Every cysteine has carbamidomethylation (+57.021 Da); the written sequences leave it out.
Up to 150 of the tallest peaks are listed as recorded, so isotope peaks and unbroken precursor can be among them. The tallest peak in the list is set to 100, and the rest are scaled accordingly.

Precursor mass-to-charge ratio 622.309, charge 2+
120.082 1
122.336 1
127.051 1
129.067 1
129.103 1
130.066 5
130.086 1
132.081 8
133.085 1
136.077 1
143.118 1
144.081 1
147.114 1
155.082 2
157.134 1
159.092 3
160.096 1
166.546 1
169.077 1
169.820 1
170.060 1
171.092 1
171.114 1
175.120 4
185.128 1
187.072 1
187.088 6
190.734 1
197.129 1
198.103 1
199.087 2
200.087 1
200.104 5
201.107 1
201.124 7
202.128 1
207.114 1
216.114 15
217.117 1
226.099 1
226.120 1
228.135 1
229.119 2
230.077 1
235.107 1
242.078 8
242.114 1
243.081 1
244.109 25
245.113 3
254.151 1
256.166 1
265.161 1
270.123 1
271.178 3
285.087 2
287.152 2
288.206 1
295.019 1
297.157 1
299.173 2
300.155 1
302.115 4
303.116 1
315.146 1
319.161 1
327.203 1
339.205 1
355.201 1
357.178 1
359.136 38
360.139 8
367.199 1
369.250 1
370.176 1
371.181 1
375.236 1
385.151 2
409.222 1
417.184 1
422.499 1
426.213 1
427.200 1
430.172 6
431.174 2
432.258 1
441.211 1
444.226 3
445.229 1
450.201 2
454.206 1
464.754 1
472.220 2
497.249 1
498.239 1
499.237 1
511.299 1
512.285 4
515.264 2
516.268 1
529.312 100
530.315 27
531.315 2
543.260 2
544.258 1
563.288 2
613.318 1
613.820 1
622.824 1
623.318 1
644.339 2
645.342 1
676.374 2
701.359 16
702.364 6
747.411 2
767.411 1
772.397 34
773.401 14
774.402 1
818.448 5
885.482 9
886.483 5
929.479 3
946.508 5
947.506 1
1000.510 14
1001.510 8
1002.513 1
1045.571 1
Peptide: GWDIAGDPGSIR (99%)
Modified residues: none
Theoretical neutral mass: 1242.5993 Da
Matched intensity: 79%
Protein match: TIR domain-containing adapter molecule 1 (TICAM1, Q8IUC6)
Protein positions: 145-156
Organism: Homo sapiens
Precursor neutral mass: 1242.603 Da
Order not fixed by the main ion series: G1-W2
Ion assignments: 175.120 is y1 | 288.206 is y2 | 375.236 is y3 | 432.258 is y4 | 529.312 is y5 | 644.339 is y6 | 701.359 is y7 | 772.397 is y8 | 885.482 is y9 | 1000.510 is y10 | 244.109 is b2 | 359.136 is b3 | 472.220 is b4 | 543.260 is b5 | 271.178 is y2-NH3 | 511.299 is y5-H2O | 512.285 is y5-NH3 | 226.099 is b2-H2O | 454.206 is b4-H2O | 216.114 is a2 | 444.226 is a4 | 515.264 is a5 | 129.067 is int. AG | 155.082 is int. PG | 157.134 is int. IA-CO | 185.128 is int. IA | 201.124 is int. SI | 229.119 is int. DI | 242.114 is int. PGS | 300.155 is int. DIA | 302.115 is int. WD | 355.201 is int. PGSI | 357.178 is int. DIAG | 159.092 is immonium W | 160.096 is immonium W 13C | 202.128 is int. SI 13C | 217.117 is a2 13C | 245.113 is b2 13C | 303.116 is int. WD 13C | 360.139 is b3 13C | 445.229 is a4 13C | 516.268 is a5 13C | 530.315 is y5 13C | 531.315 is y5 13C2 | 544.258 is b5 13C | 645.342 is y6 13C | 702.364 is y7 13C | 773.401 is y8 13C | 774.402 is y8 13C2 | 886.483 is y9 13C | 1001.510 is y10 13C | 1002.513 is y10 13C2

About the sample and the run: Material from Homo sapiens was analysed. The method of fragmentation was HCD.